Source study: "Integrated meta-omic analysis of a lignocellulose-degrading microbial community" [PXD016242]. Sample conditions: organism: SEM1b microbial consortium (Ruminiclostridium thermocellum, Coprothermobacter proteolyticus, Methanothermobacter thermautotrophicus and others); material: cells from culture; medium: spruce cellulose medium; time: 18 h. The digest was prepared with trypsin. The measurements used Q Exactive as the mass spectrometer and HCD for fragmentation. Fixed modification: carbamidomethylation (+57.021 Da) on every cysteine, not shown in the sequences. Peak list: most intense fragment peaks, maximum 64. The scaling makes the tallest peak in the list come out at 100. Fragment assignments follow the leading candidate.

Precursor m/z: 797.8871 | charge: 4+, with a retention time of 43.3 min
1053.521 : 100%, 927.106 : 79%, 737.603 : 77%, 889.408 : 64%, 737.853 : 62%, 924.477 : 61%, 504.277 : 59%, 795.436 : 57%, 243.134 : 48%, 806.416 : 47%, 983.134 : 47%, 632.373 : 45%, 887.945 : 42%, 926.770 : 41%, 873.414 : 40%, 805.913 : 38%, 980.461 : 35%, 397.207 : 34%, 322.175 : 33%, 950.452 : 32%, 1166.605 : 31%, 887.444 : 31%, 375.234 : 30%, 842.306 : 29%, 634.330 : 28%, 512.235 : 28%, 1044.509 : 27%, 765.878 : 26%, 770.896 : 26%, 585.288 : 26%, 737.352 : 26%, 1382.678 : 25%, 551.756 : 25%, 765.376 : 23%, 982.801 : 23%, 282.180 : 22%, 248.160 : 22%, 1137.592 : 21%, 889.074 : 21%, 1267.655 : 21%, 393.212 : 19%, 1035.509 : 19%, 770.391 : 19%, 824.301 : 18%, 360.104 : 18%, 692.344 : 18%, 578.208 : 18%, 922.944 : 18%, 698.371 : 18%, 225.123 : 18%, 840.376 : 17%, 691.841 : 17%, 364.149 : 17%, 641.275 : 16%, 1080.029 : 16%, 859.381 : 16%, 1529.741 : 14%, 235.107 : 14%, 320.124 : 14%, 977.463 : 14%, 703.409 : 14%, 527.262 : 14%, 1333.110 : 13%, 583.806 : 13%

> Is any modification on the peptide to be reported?
No.

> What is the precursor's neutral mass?
3187.519 Da, i.e. (m/z − 1.00728) × 4.

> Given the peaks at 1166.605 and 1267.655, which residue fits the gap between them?
Observed 101.050, residue mass 101.048, matched to threonine (T).

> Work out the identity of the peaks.
225.123  b2-H2O
243.134  b2
282.180  int. LPA
322.175  b3-H2O
360.104  int. DDE
364.149  int. SEF
375.234  y3
393.212  b4-H2O
397.207  int. PAID
504.277  y4
512.235  int. PAIDD
527.262  y8++
583.806  y9++
632.373  y5
634.330  y10++
641.275  int. PAIDDE
691.841  y11++
692.344  y11++ isotope
737.352  y25++++
737.603  y25++++ isotope
737.853  y25++++ 2nd isotope
765.376  y12++
765.878  y12++ isotope
795.436  y6
873.414  y14++
889.074  y22+++
889.408  y22+++ isotope
922.944  y15++
924.477  y7
926.770  y23+++
927.106  y23+++ isotope
950.452  y24+++
980.461  y16++
982.801  y25+++
983.134  y25+++ isotope
1035.509  y8-H2O
1044.509  y17++
1053.521  y8
1080.029  y18++
1166.605  y9
1267.655  y10
1333.110  y22++
1382.678  y11
1529.741  y12

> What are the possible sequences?
* ELPAIDDEFAKDVSEFDTLEEYKESIR (very strong, 99%)